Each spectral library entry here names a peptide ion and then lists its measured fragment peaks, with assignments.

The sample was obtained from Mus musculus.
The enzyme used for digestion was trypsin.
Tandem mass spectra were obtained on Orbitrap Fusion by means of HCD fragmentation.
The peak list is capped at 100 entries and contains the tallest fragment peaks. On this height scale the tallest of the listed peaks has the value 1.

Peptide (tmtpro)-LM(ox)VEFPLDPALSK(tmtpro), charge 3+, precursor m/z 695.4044
(101.071,0.066)
(102.055,0.116) [Imm-E]
(110.072,0.044)
(112.503,0.047)
(120.081,0.433) [Imm-F]
(121.748,0.048)
(136.076,0.080)
(141.103,0.154)
(141.682,0.050)
(149.513,0.062)
(149.532,0.083)
(149.540,0.147)
(149.550,0.257)
(149.560,0.518)
(149.571,0.415)
(149.580,0.261)
(149.590,0.129)
(149.599,0.093)
(149.607,0.055)
(149.617,0.053)
(149.908,0.060)
(169.098,0.329)
(172.278,0.062)
(173.129,0.069)
(173.498,0.124)
(183.150,0.220)
(185.093,0.078)
(192.302,0.065)
(198.088,0.107)
(199.072,0.076)
(199.109,0.085)
(203.757,0.058)
(211.145,0.116)
(227.104,0.069)
(230.171,0.130)
(233.015,0.064)
(242.835,0.068)
(243.725,0.061)
(244.094,0.093)
(271.178,0.082)
(274.336,0.066)
(283.172,0.180)
(284.126,0.226) [int. DPA]
(305.216,0.203) [whole tag]
(326.173,0.699) [int. PLD]
(326.416,0.074)
(368.607,0.074)
(388.289,0.158)
(410.269,0.251) [y5(2+)]
(418.302,0.292) [b1]
(438.765,0.088)
(450.319,0.089)
(451.323,1.000) [y1]
(473.242,0.084) [int. VEFP]
(517.368,0.149)
(522.360,0.092)
(537.353,0.113)
(538.356,0.955) [y2]
(548.375,0.156)
(564.407,0.080)
(565.336,0.333) [b2]
(605.401,0.109)
(617.912,0.093)
(618.419,0.129)
(636.406,0.106) [a3]
(651.439,0.428) [y3]
(664.408,0.271) [b3]
(722.475,0.246) [y4]
(729.453,0.272) [b4-CH4SO]
(748.424,0.087)
(763.432,0.128)
(781.448,0.183)
(793.451,0.707) [b4]
(800.456,0.089)
(801.823,0.076)
(819.530,0.576) [y5]
(848.524,0.085)
(861.539,0.237)
(876.519,0.290) [b5-CH4SO]
(890.485,0.087)
(894.529,0.153)
(912.527,0.110) [a5]
(934.555,0.132) [y6]
(939.512,0.088)
(940.520,0.571) [b5]
(1201.688,0.137) [b8-CH4SO]
(1215.910,0.084)
(1265.676,0.147) [b8]
(1588.390,0.100)
Conf.: 0.99

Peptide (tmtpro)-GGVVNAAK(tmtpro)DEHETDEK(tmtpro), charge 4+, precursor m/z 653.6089
(102.235,0.056)
(102.843,0.059)
(110.068,0.084)
(110.072,0.438) [Imm-H]
(110.412,0.061)
(112.033,0.068)
(124.236,0.064)
(149.535,0.105)
(149.542,0.182)
(149.549,0.350)
(149.556,0.378)
(149.564,1.000)
(149.572,0.412)
(149.579,0.416)
(149.586,0.197)
(149.593,0.145)
(149.601,0.108)
(149.607,0.130)
(149.615,0.092)
(149.621,0.114)
(149.628,0.097)
(149.656,0.087)
(149.705,0.085)
(168.114,0.082)
(173.249,0.087)
(173.501,0.284)
(175.120,0.120)
(178.342,0.088)
(192.114,0.094)
(197.801,0.103)
(203.729,0.097)
(230.171,0.133)
(267.110,0.210)
(305.216,0.128) [whole tag]
(323.227,0.155)
(341.680,0.097)
(366.779,0.095)
(396.272,0.093)
(440.957,0.101)
(451.324,0.232) [y1]
(473.514,0.114)
(518.331,0.407) [b3]
(531.776,0.126) [y6(2+)]
(553.656,0.158)
(562.989,0.258) [b11(3+)]
(580.366,0.230) [y2]
(589.515,0.106)
(617.401,0.283) [b4]
(649.110,0.122) [precursor-H2O(4+)]
(649.354,0.237) [precursor-NH3(4+)]
(695.394,0.210) [y3]
(710.929,0.297) [b9(2+)]
(750.741,0.106) [y15(3+)]
(761.452,0.156)
(775.450,0.599) [b10(2+)]
(796.441,0.420) [y4]
(813.768,0.148)
(815.697,0.114)
(817.442,0.139)
(818.439,0.227)
(870.343,0.114)
(925.484,0.165) [y5]
(959.075,0.116)
(1034.750,0.109)
(1149.628,0.135)
(1213.753,0.105)
(1585.626,0.131)
(1861.612,0.113)
Conf.: 0.99

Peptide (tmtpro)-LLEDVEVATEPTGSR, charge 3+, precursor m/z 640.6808
(101.072,0.025)
(102.056,0.122) [Imm-E]
(120.082,0.119)
(136.076,0.040)
(155.082,0.055)
(158.093,0.028) [y1-NH3]
(171.114,0.029) [int. VA]
(173.495,0.150)
(173.504,0.158)
(175.120,0.109) [y1]
(187.109,0.066) [int. DV-CO]
(199.109,0.054) [int. PT]
(201.124,0.041) [int. VE-CO]
(214.119,0.025)
(215.104,0.028) [int. DV]
(227.067,0.037) [int. ED-H2O]
(227.104,0.044) [int. EP]
(229.120,0.056) [int. VE]
(230.172,0.043)
(245.078,0.029) [int. ED]
(254.151,0.042)
(259.141,0.078) [y5(2+)]
(262.087,0.024)
(302.147,0.030) [y3-NH3]
(305.216,0.072) [whole tag]
(319.174,0.032) [y3]
(335.152,0.024)
(342.132,0.158)
(358.163,0.042) [int. LED]
(362.238,0.083)
(381.249,0.028)
(388.233,0.046)
(390.306,0.055) [a1]
(418.302,0.348) [b1]
(423.239,0.050)
(423.770,0.024)
(434.260,0.029)
(436.201,0.043)
(437.767,0.058)
(444.780,0.071)
(447.328,0.026)
(451.324,0.109)
(457.242,0.024)
(475.324,0.177)
(476.626,0.028)
(492.349,0.035)
(499.265,0.025) [y5-H2O]
(500.249,0.098) [y5-NH3]
(502.288,0.028)
(517.276,0.623) [y5]
(530.384,0.024)
(531.387,0.392) [b2]
(533.330,0.038)
(535.269,0.098)
(548.379,0.039)
(575.388,0.039)
(603.383,0.315)
(622.390,0.059)
(628.306,0.036) [y6-H2O]
(642.367,0.126)
(646.319,0.108) [y6]
(648.354,0.089)
(652.309,0.078)
(660.430,0.173) [b3]
(685.463,0.086)
(691.399,0.108)
(691.901,0.113)
(747.368,0.364) [y7]
(761.429,0.042)
(761.490,0.049)
(763.347,0.029)
(774.455,0.095)
(775.370,0.024)
(775.458,1.000) [b4]
(775.536,0.025)
(780.366,0.029)
(796.913,0.025)
(800.395,0.094) [y8-H2O]
(805.445,0.034)
(818.406,0.398) [y8]
(832.532,0.038)
(833.438,0.067)
(854.431,0.024)
(874.526,0.249) [b5]
(875.484,0.059)
(899.464,0.045) [y9-H2O]
(917.474,0.184) [y9]
(940.401,0.078)
(944.508,0.076)
(946.519,0.076)
(974.556,0.038)
(975.568,0.057) [a6]
(1002.564,0.042)
(1003.569,0.504) [b6]
(1028.506,0.036) [y10-H2O]
(1046.520,0.110) [y10]
(1089.573,0.038)
(1090.580,0.056)
(1102.635,0.033) [b7]
(1316.682,0.036)
Conf.: 0.99

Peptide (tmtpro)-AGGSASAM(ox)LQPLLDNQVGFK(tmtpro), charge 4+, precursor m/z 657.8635
(101.071,0.109) [Imm-Q]
(120.081,0.330) [Imm-F]
(136.076,0.310)
(157.098,0.046)
(173.492,0.048)
(173.501,0.899)
(175.119,0.047)
(183.150,0.117)
(185.092,0.051)
(211.144,0.238)
(219.080,0.048)
(226.119,0.074)
(230.078,0.048)
(230.171,0.091)
(233.131,0.064)
(233.181,0.075)
(242.151,0.049)
(261.126,0.052)
(280.164,0.055)
(305.215,0.129) [whole tag]
(309.202,0.053)
(324.231,0.049) [int. PLL]
(324.688,0.071)
(344.720,0.078)
(350.194,0.086)
(358.136,0.055) [int. DNQ]
(359.198,0.403)
(368.203,0.108)
(373.232,0.049)
(376.253,0.142) [b1]
(378.959,0.044)
(388.289,0.061)
(389.186,0.062) [int. M(ox)LQ]
(394.716,0.541)
(403.721,0.160)
(406.285,0.044)
(410.248,0.048)
(439.256,0.212) [int. PLLD]
(445.238,0.044)
(451.321,0.962) [y1]
(468.234,0.107)
(471.222,0.052) [int. LDNQ]
(476.524,0.067)
(476.568,0.078)
(476.610,0.076)
(477.239,0.345)
(490.297,0.053) [b3]
(500.881,0.045)
(502.181,0.050)
(504.313,0.079)
(538.353,0.065)
(548.299,0.062)
(548.378,0.060)
(550.391,0.080)
(552.841,0.119)
(564.404,0.098)
(565.811,0.120)
(570.326,0.081)
(577.329,0.174) [b4]
(597.813,0.070)
(598.390,0.161) [y2]
(599.844,0.126)
(600.847,0.153)
(646.338,0.059)
(648.368,0.190) [b5]
(651.439,0.050)
(654.406,0.069)
(655.412,1.000) [y3]
(664.333,0.056)
(666.895,0.074)
(676.391,0.046)
(681.358,0.211) [int. PLLDNQ]
(691.396,0.080)
(694.400,0.095)
(694.902,0.233)
(706.411,0.061)
(717.388,0.284) [b6-H2O]
(735.399,0.290) [b6]
(745.454,0.179)
(754.482,0.198) [y4]
(760.452,0.052)
(775.503,0.051)
(776.508,0.068)
(778.436,0.046) [a7]
(788.424,0.092) [b7-H2O]
(804.482,0.075)
(806.436,0.275) [b7]
(819.492,0.064)
(824.959,0.091)
(889.468,0.074) [b8-CH4SO]
(908.519,0.114)
(909.526,0.120)
(920.037,0.048)
(953.474,0.173) [b8]
(1021.600,0.049)
(1066.555,0.071) [b9]
(1130.620,0.055) [b10-CH4SO]
(1194.615,0.234) [b10]
(1195.600,0.055)
(1246.137,0.046)
Conf.: 0.99

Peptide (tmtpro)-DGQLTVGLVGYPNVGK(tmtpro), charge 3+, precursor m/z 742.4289
(101.071,0.054) [Imm-Q]
(120.081,0.067)
(136.076,0.184) [Imm-Y]
(173.495,0.139)
(173.504,0.149)
(197.129,0.056)
(200.103,0.052)
(212.104,0.342) [int. PN]
(216.099,0.085)
(230.171,0.135)
(232.112,0.103)
(233.166,0.054)
(233.181,0.076)
(242.151,0.054) [int. QL]
(258.109,0.082)
(258.146,0.093) [int. TVG]
(260.107,0.054)
(261.160,0.052)
(270.182,0.076) [int. VGL]
(305.216,0.142) [whole tag]
(311.173,0.119) [int. PNV]
(330.182,0.094)
(345.141,0.052)
(359.708,0.087)
(375.211,0.079)
(379.760,0.083)
(388.232,0.116)
(388.290,0.081)
(392.715,0.069)
(401.227,0.327)
(404.285,0.100)
(409.758,0.224) [y5(2+)]
(410.232,0.388)
(418.300,0.089)
(420.243,0.099) [b1]
(421.192,0.124)
(422.743,0.161)
(424.265,0.050)
(431.749,0.079)
(436.763,0.078)
(448.729,0.116)
(450.761,0.373)
(451.322,0.598) [y1]
(459.769,0.044)
(466.262,0.051)
(477.337,0.047)
(479.275,0.052)
(488.278,0.604)
(505.334,0.079)
(508.344,0.717) [y2]
(523.814,0.049)
(547.342,0.070)
(551.294,0.058)
(560.299,0.160)
(560.800,0.182)
(564.407,0.056)
(580.365,0.212)
(595.819,0.050)
(598.392,0.066)
(605.324,0.403) [b3]
(607.413,0.252) [y3]
(618.418,0.107)
(651.403,0.253)
(661.459,0.052)
(662.371,0.292)
(704.429,0.047) [y4-NH3]
(716.388,0.056)
(716.890,0.106)
(717.404,0.045)
(718.409,0.444) [b4]
(721.457,0.191) [y4]
(722.441,0.244)
(758.512,0.125)
(775.454,0.341)
(793.477,0.149)
(801.448,0.300) [b5-H2O]
(818.509,1.000) [y5]
(819.455,0.260) [b5]
(844.473,0.059)
(862.487,0.166)
(865.553,0.092)
(866.554,0.165)
(900.514,0.115) [b6-H2O]
(906.559,0.063)
(918.527,0.179) [b6]
(972.532,0.049)
(975.547,0.749) [b7]
(990.546,0.094)
(1038.594,0.139) [y7]
(1060.638,0.066) [a8]
(1088.631,0.265) [b8]
(1119.591,0.059)
(1187.697,0.075) [b9]
(1190.623,0.059)
(1244.724,0.119) [b10]
(1322.833,0.059)
(1323.824,0.094)
(1325.824,0.048)
(1327.843,0.072)
(1328.838,0.097)
Conf.: 0.99

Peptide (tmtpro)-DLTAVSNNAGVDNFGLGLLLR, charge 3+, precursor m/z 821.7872
(100.854,0.023)
(104.053,0.042)
(108.377,0.029)
(110.426,0.027)
(113.804,0.029)
(115.571,0.030)
(118.558,0.029)
(120.081,0.090) [Imm-F]
(120.411,0.033)
(124.324,0.033)
(136.076,0.067)
(136.307,0.033)
(163.887,0.047)
(173.498,1.000)
(174.087,0.039)
(175.119,0.076) [y1]
(179.570,0.043)
(183.767,0.037)
(185.092,0.048)
(226.120,0.061)
(228.135,0.050) [int. AGV]
(230.171,0.106)
(275.177,0.063)
(279.890,0.046)
(294.842,0.045)
(305.215,0.073) [whole tag]
(316.053,0.043)
(411.437,0.048)
(418.300,0.047)
(419.305,0.064)
(420.241,0.059) [b1]
(451.322,0.263)
(476.635,0.074)
(476.681,0.067)
(476.715,0.081)
(533.330,0.059) [b2]
(540.002,0.049)
(548.377,0.051)
(558.353,0.051)
(564.406,0.148)
(566.691,0.054)
(571.395,0.084) [y5]
(590.347,0.054)
(615.328,0.068)
(634.376,0.161) [b3]
(639.384,0.102)
(689.416,0.052)
(705.413,0.295) [b4]
(741.501,0.155) [y7]
(789.526,0.090)
(804.482,0.236) [b5]
(815.852,0.057)
(888.569,0.073) [y8]
(1002.612,0.100) [y9]
(1005.560,0.048) [b7]
(1006.542,0.055)
(1072.562,0.049)
(1117.637,0.230) [y10]
(1273.727,0.232) [y12]
(1274.749,0.060)
(1344.766,0.053) [y13]
(1393.957,0.047)
Conf.: 0.99